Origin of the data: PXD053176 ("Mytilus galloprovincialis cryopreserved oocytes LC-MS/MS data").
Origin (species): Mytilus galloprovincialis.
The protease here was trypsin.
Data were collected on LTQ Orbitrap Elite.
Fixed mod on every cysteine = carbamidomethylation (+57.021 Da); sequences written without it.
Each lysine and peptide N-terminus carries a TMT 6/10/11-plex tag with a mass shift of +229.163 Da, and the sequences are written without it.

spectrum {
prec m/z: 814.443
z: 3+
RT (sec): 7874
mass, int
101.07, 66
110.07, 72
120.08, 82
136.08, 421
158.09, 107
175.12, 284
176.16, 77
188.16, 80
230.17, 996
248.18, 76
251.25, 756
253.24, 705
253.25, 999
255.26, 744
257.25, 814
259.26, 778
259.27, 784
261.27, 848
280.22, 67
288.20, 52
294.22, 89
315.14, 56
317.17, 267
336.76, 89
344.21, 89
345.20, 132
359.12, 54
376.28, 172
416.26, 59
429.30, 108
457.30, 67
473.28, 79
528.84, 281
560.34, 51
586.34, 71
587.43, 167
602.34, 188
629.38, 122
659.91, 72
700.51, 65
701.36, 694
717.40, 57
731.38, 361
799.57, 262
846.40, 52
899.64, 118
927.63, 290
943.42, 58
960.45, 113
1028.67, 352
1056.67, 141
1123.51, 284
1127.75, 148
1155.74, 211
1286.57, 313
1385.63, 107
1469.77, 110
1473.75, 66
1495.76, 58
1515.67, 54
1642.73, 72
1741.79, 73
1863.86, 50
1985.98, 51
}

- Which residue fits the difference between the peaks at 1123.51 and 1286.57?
  Between the peaks lies a gap of 163.06, matching tyrosine (Y), for which the residue mass is 163.06.

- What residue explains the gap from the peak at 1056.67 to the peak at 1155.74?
  The match is valine (V): gap 99.07, residue mass 99.07.

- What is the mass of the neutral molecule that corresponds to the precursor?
  Computed: 2440.307 Da. Method: (m/z − 1.00728) × 3.

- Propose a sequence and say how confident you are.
  1. KIVQEVYYNDEWQLR | secure

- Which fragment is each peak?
  whole tag = 230.17; Y immonium = 136.08; y5 = 731.38; a5 = 1028.67; y9 = 1286.57; b4 = 927.63; y1 = 175.12; y8 = 1123.51; b5(2+) = 528.84; b3 = 799.57; b6 = 1155.74; y4 = 602.34; b1 = 587.43; a6 = 1127.75; b5 = 1056.67; a4 = 899.64; y7 = 960.45; y10 = 1385.63; y1-NH3 = 158.09; b1(2+) = 294.22; y13 = 1741.79; y12 = 1642.73; b7(2+) = 659.91; Q immonium = 101.07; b2 = 700.51; y3 = 416.26; y7-NH3 = 943.42; int NDE = 359.12; y6 = 846.40; y2 = 288.20

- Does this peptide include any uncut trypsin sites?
  It contains 1, located after K1.